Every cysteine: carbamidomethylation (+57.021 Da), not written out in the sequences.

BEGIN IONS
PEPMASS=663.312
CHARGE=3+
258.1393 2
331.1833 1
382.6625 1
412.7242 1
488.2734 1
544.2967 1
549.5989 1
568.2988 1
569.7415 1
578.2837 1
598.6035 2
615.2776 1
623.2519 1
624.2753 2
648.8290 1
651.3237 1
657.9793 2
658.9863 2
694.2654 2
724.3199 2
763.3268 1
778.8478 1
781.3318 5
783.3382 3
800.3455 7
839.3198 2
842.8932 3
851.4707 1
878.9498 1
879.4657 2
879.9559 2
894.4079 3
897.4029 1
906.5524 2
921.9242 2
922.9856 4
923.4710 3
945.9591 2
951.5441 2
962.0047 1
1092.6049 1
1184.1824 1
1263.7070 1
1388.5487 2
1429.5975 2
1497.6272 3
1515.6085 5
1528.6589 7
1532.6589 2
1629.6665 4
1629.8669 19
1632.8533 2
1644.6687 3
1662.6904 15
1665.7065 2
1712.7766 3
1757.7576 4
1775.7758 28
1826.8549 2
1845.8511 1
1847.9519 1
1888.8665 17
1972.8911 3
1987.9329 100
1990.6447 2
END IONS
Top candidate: VLLFSDGNSQGATAEAIEK and a calcium ion in place of two protons (+37.947 Da), position not fixed by the fragments - 35%; or something else - 65%
Observed mass: 1986.914 Da
Peak assignments:
mz,ion
1528.66,b15
1644.67,y16-H2O
1662.69,y16
1712.78,b17
1757.76,y17-H2O
1775.78,y17
1888.87,y18
1987.93,prec

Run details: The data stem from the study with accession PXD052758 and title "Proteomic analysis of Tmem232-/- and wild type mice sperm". The biological material was derived from Mus musculus. Sample details: material: sperm from caudal epididymis; time: 8 weeks old; multiplexed genotypes: Tmem232 knockout and wild type. Cleavage enzyme: trypsin. Measurements were performed with timsTOF Pro as the instrument. Fragment peaks have been charge-reduced to 1+ wherever their charge could be determined.